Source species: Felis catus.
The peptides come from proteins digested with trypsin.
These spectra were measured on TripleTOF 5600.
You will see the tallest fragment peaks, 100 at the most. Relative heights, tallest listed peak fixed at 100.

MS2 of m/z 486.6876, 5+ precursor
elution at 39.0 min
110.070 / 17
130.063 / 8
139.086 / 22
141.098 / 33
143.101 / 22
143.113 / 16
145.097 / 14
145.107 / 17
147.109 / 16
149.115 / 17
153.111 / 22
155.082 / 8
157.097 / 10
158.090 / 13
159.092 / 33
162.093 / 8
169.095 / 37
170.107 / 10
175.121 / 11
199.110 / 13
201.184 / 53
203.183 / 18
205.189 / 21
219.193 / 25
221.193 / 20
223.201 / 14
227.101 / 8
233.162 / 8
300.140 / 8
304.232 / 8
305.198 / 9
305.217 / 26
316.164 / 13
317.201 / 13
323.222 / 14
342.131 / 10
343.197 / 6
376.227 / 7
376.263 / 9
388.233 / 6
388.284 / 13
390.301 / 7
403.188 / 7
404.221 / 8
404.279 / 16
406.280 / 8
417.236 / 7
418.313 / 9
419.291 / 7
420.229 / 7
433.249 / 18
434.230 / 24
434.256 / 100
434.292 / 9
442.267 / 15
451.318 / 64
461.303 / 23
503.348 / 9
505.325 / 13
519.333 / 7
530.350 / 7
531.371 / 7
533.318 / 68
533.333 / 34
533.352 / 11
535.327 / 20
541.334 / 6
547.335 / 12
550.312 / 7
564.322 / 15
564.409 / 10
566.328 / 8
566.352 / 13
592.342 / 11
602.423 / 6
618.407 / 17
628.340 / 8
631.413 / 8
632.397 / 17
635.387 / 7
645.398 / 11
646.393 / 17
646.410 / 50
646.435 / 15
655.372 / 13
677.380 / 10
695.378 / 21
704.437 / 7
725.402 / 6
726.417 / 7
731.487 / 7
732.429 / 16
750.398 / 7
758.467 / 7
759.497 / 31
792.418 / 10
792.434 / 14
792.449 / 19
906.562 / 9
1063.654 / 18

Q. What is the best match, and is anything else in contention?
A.
1) [iTRAQ8plex]-EVLLFPAMK[iTRAQ8plex]PEDK[iTRAQ8plex] (confident, 99%)

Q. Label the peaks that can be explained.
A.
m/z 300.140: PAM internal
m/z 316.164: FPA internal
m/z 342.131: PED internal
m/z 434.256: b1
m/z 434.292: y1-NH3
m/z 451.318: y1
m/z 505.325: a2
m/z 533.318: b2
m/z 566.352: y2
m/z 618.407: a3
m/z 635.387: AMK[iTRAQ8plex] internal
m/z 646.410: b3
m/z 677.380: y3-H2O
m/z 695.378: y3
m/z 759.497: b4
m/z 792.434: y4
m/z 906.562: b5

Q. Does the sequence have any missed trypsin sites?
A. No site was missed.

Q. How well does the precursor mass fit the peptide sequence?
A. By calculation the m/z is 486.6906, which means an error of -6.2 ppm.